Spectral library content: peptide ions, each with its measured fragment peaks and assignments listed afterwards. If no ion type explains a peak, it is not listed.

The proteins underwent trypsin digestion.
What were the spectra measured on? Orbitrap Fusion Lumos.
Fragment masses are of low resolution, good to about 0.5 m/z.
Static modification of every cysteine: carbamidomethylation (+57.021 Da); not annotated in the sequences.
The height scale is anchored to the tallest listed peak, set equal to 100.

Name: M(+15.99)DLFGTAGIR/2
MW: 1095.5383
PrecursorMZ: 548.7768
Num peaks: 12
263.1 24 b2+
348.2 5 a3+
358.3 6 b3-H2O+
376.3 33 b3+
416.4 7 y4+
517.4 19 y5+
556.4 6 y6-H2O+
574.4 65 y6+
703.4 8 y7-H2O+
721.5 100 y7+
834.5 36 y8+
949.6 17 y9+
P(correct): 99%

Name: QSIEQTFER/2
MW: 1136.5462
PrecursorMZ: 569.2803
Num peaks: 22
175.2 3 y1+
198.1 4 b2-H2O+
216.2 3 b2+
304.2 4 y2+
311.2 4 b3-H2O+
440.3 3 b4-H2O+
441.3 4 b4-NH3+
451.3 9 y3+
458.3 2 b4+
534.4 2 y4-H2O+
552.3 28 y4+
560.6 100 prec-H2O++
662.4 3 y5-H2O+
663.4 8 y5-NH3+
670.4 2 b6-NH3+
680.4 29 y5+
791.5 12 y6-H2O+
809.4 42 y6+
922.5 30 y7+
945.5 3 b8-H2O+
991.5 2 y8-H2O+
1009.5 14 y8+
P(correct): 99%

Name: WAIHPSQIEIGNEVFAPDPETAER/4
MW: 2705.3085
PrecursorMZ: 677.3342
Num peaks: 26
351.8 15 y6++
458.1 28 y8++
476.4 9 y4+
493.2 11 y9++
508.5 12 b4+
532.2 15 b9++
605.5 9 b5+ or y5+
674.0 14 b12++
684.5 4 y6-H2O+
692.5 4 b6+
702.5 100 y6+
738.7 60 b13++
803.5 9 b7-NH3+
817.5 13 y7+
820.5 12 b7+
914.5 93 y8+
933.6 15 b8+
968.6 8 y9-NH3+
985.5 23 y9+
1045.6 5 b9-NH3+
1062.6 40 b9+
1132.6 37 y10+
1175.7 23 b10+
1232.7 15 b11+
1346.7 5 b12+
1475.7 8 b13+
P(correct): 99%

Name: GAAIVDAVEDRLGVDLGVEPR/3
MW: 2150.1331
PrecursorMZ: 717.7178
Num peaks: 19
200.1 7 b3+
272.2 6 y2+
285.3 4 a4+
313.2 7 b4+
412.3 2 b5+
527.5 2 b6+
557.4 5 y5+
663.5 8 y12++
670.5 11 y6+
727.9 10 y13++
777.6 14 y14++
785.4 8 y7+
813.2 34 y15++
870.7 69 y16++
884.5 4 y8+
920.3 100 y17++
976.8 17 y18++
1012.3 9 y19++
1054.6 3 y10+
P(correct): 99%

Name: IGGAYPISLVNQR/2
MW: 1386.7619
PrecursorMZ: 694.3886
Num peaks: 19
228.2 3 b3+
271.2 5 a4+
299.3 4 b4+
303.2 1 y2+
417.3 6 y3+
434.3 9 a5+
462.2 3 b5+
463.7 6 y8++
516.3 2 y4+
545.4 5 y9++
559.3 1 b6+
629.5 3 y5+
716.4 15 y6+
829.5 8 y7+
909.6 3 y8-NH3+
926.6 100 y8+
1089.6 13 y9+
1160.7 3 y10+
1274.7 6 y12+
P(correct): 99%

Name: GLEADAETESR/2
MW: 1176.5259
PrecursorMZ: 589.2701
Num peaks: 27
171.1 18 b2+
175.2 2 y1+
262.2 7 y2+
300.2 13 b3+
371.3 4 b4+
391.3 6 y3+
458.3 2 a5+
468.2 3 b5-H2O+
474.4 3 y4-H2O+
486.3 7 b5+
492.3 25 y4+
529.3 3 a6+
539.4 3 b6-H2O+
580.5 12 prec-H2O++
603.4 6 y5-H2O+
604.5 2 y5-H2O+ isotope
621.3 31 y5+
674.4 6 y6-H2O+
675.5 2 y6-H2O+ isotope
686.4 2 b7+
692.4 48 y6+
789.4 4 y7-H2O+
807.4 73 y7+
860.5 4 y8-H2O+
878.4 100 y8+
989.5 15 y9-H2O+
1007.5 67 y9+
P(correct): 99%